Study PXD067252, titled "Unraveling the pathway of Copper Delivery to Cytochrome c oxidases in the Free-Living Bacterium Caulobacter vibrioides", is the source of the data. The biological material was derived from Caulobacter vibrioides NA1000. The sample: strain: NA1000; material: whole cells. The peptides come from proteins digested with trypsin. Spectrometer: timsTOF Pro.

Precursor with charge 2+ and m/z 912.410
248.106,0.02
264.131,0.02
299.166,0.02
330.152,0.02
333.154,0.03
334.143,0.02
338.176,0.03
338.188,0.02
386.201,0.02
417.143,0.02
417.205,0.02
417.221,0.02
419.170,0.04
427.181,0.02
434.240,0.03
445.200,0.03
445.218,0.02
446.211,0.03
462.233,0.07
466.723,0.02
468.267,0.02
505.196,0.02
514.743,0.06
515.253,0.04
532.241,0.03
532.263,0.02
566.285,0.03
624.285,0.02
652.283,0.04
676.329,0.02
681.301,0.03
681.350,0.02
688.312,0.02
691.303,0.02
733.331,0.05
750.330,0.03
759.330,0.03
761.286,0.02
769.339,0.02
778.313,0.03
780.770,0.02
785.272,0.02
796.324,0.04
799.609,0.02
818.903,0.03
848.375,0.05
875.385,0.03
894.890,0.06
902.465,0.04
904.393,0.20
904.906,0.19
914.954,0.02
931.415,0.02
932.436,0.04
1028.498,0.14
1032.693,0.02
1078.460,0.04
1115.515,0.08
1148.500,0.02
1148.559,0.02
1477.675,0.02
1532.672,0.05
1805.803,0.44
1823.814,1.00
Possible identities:
1) QYGLSC[Carbamidomethyl]SPPTGGGSHYR - 99%
Monoisotopic mass: 1822.8057 Da
Matched intensity: 20%
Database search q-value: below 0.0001
Protein's organism: Caulobacter vibrioides
Neutral mass: 1822.805 Da
Residues whose order the peaks leave open: G3-L4, S5-C6, P9-T10, G12-H15, Y16-R17
Ion assignments:
- 264.131: a2
- 338.188: y2
- 434.240: a4
- 445.200: b4-NH3
- 462.233: b4
- 514.743: y10++
- 532.241: b5-NH3
- 733.331: y7
- 778.313: b7-H2O
- 796.324: b7
- 848.375: y16++
- 875.385: b8-H2O
- 931.415: y9
- 1028.498: y10
- 1115.515: y11
- 1148.500: b11
- 1532.672: y15